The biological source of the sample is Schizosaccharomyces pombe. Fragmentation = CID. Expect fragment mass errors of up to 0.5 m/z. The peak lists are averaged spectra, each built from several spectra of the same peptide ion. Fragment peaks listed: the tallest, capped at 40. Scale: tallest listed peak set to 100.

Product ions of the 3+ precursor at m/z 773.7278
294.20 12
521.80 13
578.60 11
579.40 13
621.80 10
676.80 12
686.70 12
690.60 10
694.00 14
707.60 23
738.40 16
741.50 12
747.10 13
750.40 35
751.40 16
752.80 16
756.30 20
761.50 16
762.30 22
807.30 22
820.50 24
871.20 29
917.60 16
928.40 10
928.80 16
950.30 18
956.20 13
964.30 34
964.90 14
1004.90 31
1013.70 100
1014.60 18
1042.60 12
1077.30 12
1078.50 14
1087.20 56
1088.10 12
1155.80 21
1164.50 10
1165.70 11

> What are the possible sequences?
* FM[+15.9949]IPSDHVVISQELQDAVFK (prob. 99%)

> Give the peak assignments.
y_2 294.20, b_10++ 578.60, y_5 579.40, y_6 707.60, y_13++ 738.40, b_13-H2O++ 741.50, b_13++ 750.40, y_14++ or b_14++ 807.30, y_7 820.50, b_15++ 871.20, b_16++ 928.80, b_17++ 964.30, b_18-H2O++ or y_18-NH3++ 1004.90, b_9 1042.60, b_10 1155.80

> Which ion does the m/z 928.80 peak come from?
m/z 928.80 is identified as b_16++, representing the first 16 residues (FMIPSDHVVISQELQD), charge 2+.

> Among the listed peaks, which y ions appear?
y2, y5, y6, y7 and y13.

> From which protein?
Midasin (mdn1, O94248), residues 356 to 375.

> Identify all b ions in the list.
b9, b10, b13, b15, b16 and b17.